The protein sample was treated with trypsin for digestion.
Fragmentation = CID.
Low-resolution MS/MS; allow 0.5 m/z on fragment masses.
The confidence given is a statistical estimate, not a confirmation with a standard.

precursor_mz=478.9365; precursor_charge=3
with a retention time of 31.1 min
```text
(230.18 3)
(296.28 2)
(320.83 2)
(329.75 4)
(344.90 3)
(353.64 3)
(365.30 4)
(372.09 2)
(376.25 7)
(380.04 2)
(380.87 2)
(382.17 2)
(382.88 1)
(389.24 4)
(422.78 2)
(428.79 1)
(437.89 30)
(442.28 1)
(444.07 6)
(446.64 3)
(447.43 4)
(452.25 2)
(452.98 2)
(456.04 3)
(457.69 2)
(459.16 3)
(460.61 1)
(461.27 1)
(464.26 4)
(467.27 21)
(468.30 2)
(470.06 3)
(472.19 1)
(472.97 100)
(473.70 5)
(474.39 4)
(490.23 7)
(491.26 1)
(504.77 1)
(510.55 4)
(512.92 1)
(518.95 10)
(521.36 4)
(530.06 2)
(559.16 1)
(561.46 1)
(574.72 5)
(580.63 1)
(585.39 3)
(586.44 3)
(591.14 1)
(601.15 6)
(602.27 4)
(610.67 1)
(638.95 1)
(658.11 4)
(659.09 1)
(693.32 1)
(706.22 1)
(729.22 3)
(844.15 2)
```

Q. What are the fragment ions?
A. {"y1": 376.25, "y2": 490.23, "y4++": 353.64, "y5++": 389.24, "b5": 729.22, "y2 M+1": 491.26}

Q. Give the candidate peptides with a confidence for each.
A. (+229.16)-QNSVADTNK(+229.16) (99%)